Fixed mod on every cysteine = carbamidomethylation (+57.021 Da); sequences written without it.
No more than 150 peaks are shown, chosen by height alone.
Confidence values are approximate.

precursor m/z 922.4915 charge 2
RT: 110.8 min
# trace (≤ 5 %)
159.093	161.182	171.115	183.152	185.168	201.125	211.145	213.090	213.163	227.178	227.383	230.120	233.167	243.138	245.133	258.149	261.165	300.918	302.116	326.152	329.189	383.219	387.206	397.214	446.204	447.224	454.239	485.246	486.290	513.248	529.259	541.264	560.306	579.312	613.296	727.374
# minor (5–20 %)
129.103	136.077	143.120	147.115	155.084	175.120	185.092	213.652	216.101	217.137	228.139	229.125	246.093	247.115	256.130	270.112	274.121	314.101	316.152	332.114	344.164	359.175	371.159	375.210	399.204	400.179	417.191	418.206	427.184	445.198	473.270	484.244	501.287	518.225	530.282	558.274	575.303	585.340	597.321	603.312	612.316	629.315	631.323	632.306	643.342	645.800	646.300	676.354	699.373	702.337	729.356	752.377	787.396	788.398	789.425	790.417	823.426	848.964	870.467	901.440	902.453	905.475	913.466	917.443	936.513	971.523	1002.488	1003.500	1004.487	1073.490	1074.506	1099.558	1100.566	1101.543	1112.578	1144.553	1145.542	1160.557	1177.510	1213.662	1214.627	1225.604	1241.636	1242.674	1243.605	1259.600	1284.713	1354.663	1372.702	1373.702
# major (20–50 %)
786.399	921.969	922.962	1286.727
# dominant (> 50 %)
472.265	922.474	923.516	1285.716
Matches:
1) FPGDTILETGEVIPPMK [high, 99%]
PTMs: none | Monoisotopic mass: 1842.9437 Da | Matched intensity: 31% | Backbone bonds with an ion: 12 of 16 | Cleavage: one end was not made by the enzyme | Residues the ladder does not order: G3-T5, G10-E11, P15-M16
Explained peaks: 472.265 y4, 922.474 prec++, 1213.662 y11, 473.270 y4 13C, 375.210 y3, 1100.566 y10, 484.244 PGDTI internal, 1259.600 b12, 129.103 y1-H2O, 971.523 y9, 870.467 y8, 848.964 y16++, 1160.557 b11, 597.321 PGDTIL internal, 217.137 a2, 1373.702 b13 13C, 147.115 y1, 1372.702 b13, 913.466 prec-H2O++, 1354.663 b13-H2O, 371.159 PGDT internal, 585.340 y5, 518.225 b5, 613.296 b6-H2O, 485.246 PGDTI internal 13C, 326.152 PPM internal, 245.133 b2

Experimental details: Material from Homo sapiens was analysed. Experimental condition: strain: HK-2; material: cells; treatment: sodium oxalate. Digestion was done with trypsin. Precursors were fragmented using HCD; instrument: Q Exactive.